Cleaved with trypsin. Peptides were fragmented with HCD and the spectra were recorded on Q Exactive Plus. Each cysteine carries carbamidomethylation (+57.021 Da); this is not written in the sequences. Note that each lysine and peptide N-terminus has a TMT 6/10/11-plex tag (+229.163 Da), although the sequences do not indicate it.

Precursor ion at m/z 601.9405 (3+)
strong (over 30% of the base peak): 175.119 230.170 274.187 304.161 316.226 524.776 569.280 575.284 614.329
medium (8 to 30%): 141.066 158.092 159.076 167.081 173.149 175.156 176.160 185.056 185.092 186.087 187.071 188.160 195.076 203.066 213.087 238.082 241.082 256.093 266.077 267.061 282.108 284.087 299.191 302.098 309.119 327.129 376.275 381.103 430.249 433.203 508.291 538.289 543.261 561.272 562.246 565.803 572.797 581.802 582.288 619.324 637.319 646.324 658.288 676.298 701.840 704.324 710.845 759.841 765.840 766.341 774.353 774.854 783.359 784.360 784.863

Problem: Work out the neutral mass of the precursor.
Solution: From (m/z − 1.00728) × 3 we get 1802.800 Da.

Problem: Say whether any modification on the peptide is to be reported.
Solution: Yes (phosphorylation on S1).

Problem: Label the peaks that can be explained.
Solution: 175.119 [y1]; 304.161 [y2]; 433.203 [y3]; 562.246 [y4]; 524.776 [y6^2+]; 582.288 [y7^2+]; 704.324 [y9^2+]; 158.092 [y1-NH3]; 543.261 [b3-H3PO4]; 658.288 [b4-H3PO4]; 572.797 [b6-H3PO4^2+]; 637.319 [b7-H3PO4^2+]; 701.840 [b8-H3PO4^2+]; 569.280 [precursor-H3PO4^3+]; 230.170 [cleaved tag]

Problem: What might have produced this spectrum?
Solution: S(+79.97)EDDKEEEER
Reliability: 0.99

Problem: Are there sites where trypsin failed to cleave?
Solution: Missed after K5; count 1.

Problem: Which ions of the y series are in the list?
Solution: y1, y2, y3, y4, y6, y7 and y9.

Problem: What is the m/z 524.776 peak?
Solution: The peak at m/z 524.776 is the ion y6^2+, which here means the last 6 residues (KEEEER), charge 2+.